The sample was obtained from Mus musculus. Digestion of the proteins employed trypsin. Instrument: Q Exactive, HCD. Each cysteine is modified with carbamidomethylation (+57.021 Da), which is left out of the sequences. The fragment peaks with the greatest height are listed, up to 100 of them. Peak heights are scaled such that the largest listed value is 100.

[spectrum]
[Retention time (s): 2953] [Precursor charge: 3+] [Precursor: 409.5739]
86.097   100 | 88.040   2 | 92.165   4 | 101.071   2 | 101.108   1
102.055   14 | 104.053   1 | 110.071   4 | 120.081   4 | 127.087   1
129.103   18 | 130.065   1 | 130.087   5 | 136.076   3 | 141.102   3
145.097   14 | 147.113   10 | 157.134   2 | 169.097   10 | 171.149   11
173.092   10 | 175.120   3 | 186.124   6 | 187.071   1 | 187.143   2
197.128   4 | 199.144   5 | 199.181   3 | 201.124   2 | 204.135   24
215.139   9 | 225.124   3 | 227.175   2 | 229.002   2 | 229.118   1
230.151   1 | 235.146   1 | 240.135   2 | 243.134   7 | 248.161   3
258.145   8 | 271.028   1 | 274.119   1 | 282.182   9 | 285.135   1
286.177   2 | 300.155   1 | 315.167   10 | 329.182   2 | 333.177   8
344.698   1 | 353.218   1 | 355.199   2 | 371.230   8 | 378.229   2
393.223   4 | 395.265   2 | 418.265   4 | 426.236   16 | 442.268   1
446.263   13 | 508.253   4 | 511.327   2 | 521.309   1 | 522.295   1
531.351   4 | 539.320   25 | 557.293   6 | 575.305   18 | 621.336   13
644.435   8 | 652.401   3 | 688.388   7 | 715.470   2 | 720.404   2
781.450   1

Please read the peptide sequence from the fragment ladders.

The precursor m/z of 409.5739 at charge 3+ translates to a neutral mass of 1225.700 Da.

y ladder, read from the C-terminal end, beginning with water plus a proton (19.018):
y1 147.113: +128.095 = K
y2 204.135: +57.022 = G
y3 333.177: +129.042 = E
y4 446.263: +113.086 = L/I
y5 575.305: +129.042 = E
y6 688.388: +113.083 = L/I
End of the y ladder to MH+: 538.32 = a stretch of undetermined residues

b ladder, starting at 1.007 for a proton, read from the N-terminus:
b2 258.145: +257.138 = tentatively E + K, or R + T, order unknown
b3 355.199: +97.054 = P
b4 426.236: +71.037 = A
b5 539.320: +113.084 = L/I
b6 652.401: +113.081 = L/I
b7 781.450: +129.049 = E

What the steps support is [257.138]PALLELEGK; they leave the rest open. Any L could be I.

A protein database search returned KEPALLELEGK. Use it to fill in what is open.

The gap of 257.138 is KE, calculated 257.138.
Peptide mass: 1225.692 Da (calculated).

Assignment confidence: 99%
Peaks accounted for: 86.097: imm L/I, 101.108: a(1), 102.055: imm E, 129.103: y(1)-H2O, 130.087: y(1)-NH3, 147.113: y(1), 169.097: b(3)-H2O++, 186.124: y(2)-H2O, 187.071: internal EG, 199.181: internal LL-CO, 204.135: y(2), 215.139: internal LE-CO, 225.124: internal LE-H2O, 227.175: internal LL, 230.151: a(2), 240.135: b(2)-H2O, 243.134: internal LE, 258.145: b(2), 282.182: internal PAL, 300.155: internal LEG, 315.167: y(3)-H2O, 333.177: y(3), 344.698: y(6)++, 355.199: b(3), 395.265: internal PALL, 426.236: b(4), 446.263: y(4), 511.327: a(5), 521.309: b(5)-H2O, 522.295: b(5)-NH3, 539.320: b(5), 557.293: y(5)-H2O, 575.305: y(5), 652.401: b(6), 688.388: y(6), 781.450: b(7)